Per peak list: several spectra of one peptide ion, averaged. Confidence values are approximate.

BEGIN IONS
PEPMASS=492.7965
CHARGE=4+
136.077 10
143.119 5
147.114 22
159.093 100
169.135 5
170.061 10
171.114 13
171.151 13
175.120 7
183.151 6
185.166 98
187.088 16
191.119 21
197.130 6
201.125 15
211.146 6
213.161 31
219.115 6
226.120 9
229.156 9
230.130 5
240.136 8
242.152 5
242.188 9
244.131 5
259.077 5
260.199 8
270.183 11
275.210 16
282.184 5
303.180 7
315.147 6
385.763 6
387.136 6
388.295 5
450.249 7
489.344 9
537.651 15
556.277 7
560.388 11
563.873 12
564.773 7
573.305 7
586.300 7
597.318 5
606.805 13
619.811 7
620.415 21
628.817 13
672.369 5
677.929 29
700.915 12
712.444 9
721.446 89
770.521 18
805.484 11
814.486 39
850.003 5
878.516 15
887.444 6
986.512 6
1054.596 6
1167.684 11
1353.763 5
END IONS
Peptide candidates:
* VLGAWSDLTRVPLATLKK: 99%
PTMs: none
Matched intensity: 67%
Annotation: y_1 147.114 | y_2 275.210 | y_3 388.295 | y_4 489.344 | y_7 770.521 | y_7^2 385.763 | y_10^2 563.873 | y_11^2 620.415 | y_12^2 677.929 | y_13^2 721.446 | y_14^2 814.486 | y_15^2 850.003 | y_16^2 878.516 | b_2 213.161 | b_3 270.183 | y_13-18^2 712.444 | y_14-18^2 805.484 | a_2 185.166 | a_3 242.188 | LG-28 internal 143.119 | VP-28 internal 169.135 | LG internal 171.114 | PL-28 internal 183.151 | VP internal 197.130 | PL internal 211.146 | LGA internal 242.152 | PLA internal 282.184 | GAW internal 315.147 | W immonium 159.093

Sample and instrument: In terms of species, the sample is from Escherichia coli. Which fragmentation method? HCD.